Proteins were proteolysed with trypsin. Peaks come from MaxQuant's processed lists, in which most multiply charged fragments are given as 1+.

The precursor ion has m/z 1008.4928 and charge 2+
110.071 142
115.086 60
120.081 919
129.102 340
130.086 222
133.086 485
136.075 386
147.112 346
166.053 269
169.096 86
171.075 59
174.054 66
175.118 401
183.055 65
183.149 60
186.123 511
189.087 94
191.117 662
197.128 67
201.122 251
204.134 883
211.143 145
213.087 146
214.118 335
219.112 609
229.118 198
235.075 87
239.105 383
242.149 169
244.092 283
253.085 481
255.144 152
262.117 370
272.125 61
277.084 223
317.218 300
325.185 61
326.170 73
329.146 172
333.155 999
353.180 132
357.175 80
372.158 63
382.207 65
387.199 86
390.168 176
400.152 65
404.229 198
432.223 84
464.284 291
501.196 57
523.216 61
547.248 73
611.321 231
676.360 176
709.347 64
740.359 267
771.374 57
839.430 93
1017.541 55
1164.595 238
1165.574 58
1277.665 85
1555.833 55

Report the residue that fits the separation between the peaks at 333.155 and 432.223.
The observed gap, 99.068, agrees with the residue mass of valine (V), 99.068.

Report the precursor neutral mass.
That works out to 2014.971 Da: (m/z − 1.00728) × 2.

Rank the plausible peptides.
- AFNVDQLM[Oxidation]ELVEM[Oxidation]FIGK [0.99]

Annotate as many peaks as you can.
y1 147.112; y2 204.134; y3 317.218; y4 464.284; y5 611.321; y6 740.359; y7 839.430; b2 219.112; b3 333.155; b4 432.223; b5 547.248; y1-H2O 129.102; y1-NH3 130.086; y2-H2O 186.123; y6-CH4SO 676.360; y10-CH4SO 1164.595; b7-NH3 771.374; a2 191.117; a4 404.229; int(VE-CO) 201.122; int(NV) 214.118; int(VE) 229.118; int(QL) 242.149; int(DQ) 244.092; int(FN) 262.117; int(M[Oxidation]E) 277.084; int(NVD) 329.146; int(DQL) 357.175; int(LM[Oxidation]E-H2O) 372.158; int(LM[Oxidation]E) 390.168; int(VEM[Oxidation]F) 523.216; imm(F) 120.081

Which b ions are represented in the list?
b2, b3, b4 and b5.

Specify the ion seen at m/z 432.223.
m/z 432.223 is labelled b4, which refers to the first 4 residues (AFNV), charge 1+.